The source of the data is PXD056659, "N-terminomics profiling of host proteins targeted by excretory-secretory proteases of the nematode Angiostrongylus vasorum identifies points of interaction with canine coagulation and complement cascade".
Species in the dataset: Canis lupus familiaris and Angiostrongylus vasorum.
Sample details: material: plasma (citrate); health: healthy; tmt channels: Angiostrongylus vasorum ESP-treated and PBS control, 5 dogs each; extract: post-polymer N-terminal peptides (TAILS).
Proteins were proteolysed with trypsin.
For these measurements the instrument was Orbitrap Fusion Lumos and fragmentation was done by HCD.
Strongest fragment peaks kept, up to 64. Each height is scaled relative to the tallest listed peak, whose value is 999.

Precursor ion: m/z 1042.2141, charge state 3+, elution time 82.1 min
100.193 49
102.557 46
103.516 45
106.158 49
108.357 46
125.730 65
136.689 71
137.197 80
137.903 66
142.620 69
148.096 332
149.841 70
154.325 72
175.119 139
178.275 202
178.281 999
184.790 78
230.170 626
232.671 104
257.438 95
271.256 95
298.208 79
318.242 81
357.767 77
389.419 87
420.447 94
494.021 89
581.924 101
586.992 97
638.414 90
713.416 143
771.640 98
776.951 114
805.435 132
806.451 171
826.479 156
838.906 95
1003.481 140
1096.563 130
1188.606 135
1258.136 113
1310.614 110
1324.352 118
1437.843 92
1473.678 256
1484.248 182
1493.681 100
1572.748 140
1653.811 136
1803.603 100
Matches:
1. GNK[TMT6plex]FEYGAK[TMT6plex]VVYTC[Carbamidomethyl]NEGYQLIGR, probability 90%
Modified residues: a TMT 6/10/11-plex tag on K3, a TMT 6/10/11-plex tag on K9 and carbamidomethylation on C14 | Chemical formula: C135[13C]8H220N34[15N]2O40S | Calculated mass: 3123.6217 Da | Precursor mass error: -0.4 ppm | Intensity explained: 33% | Protein match: Complement factor H (CFH, A0A8C0S2A6) | Location: 101-123 | Neutral mass: 3123.620 Da
Peak labels:
175.12,y1
806.45,y7
1310.61,y11
1473.68,y12
1572.75,y13
805.44,b5
1096.56,b8
776.95,b10²⁺
826.48,b11²⁺
1188.61,b17²⁺
1653.81,y14-H2O
230.17,intact tag